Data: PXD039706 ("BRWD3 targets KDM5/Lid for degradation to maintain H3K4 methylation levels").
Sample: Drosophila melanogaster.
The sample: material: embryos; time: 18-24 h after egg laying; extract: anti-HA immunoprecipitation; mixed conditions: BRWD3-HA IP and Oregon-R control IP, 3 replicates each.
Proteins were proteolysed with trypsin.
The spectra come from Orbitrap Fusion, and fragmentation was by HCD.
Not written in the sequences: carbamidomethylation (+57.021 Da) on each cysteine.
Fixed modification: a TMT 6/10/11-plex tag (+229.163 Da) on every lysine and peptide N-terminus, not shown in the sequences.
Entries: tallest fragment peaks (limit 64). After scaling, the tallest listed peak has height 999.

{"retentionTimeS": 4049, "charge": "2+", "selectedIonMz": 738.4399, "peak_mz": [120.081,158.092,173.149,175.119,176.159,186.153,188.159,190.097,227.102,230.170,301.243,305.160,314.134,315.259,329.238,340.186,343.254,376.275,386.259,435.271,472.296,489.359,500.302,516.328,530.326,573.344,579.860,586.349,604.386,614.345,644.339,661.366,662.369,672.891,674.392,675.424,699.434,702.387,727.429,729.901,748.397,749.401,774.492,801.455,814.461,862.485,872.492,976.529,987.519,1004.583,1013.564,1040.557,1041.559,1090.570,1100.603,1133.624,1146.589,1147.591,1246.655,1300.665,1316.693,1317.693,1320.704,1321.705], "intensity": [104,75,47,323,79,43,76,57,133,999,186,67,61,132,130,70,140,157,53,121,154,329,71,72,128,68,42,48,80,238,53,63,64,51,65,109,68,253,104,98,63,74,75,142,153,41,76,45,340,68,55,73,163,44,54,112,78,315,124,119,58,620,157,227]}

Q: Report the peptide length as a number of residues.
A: 9 residues in total.

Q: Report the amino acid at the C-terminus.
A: The residue is lysine (K).

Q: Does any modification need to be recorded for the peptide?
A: No, none to report.

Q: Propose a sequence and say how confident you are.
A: IETEVADLK
Match probability: 99%

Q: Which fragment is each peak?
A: 230.170: whole tag, 315.259: a1, 343.254: b1, 376.275: y1, 472.296: b2, 489.359: y2, 573.344: b3, 604.386: y3, 674.392: a4, 675.424: y4, 702.387: b4, 774.492: y5, 801.455: b5, 872.492: b6, 987.519: b7, 1004.583: y7, 1100.603: b8, 1133.624: y8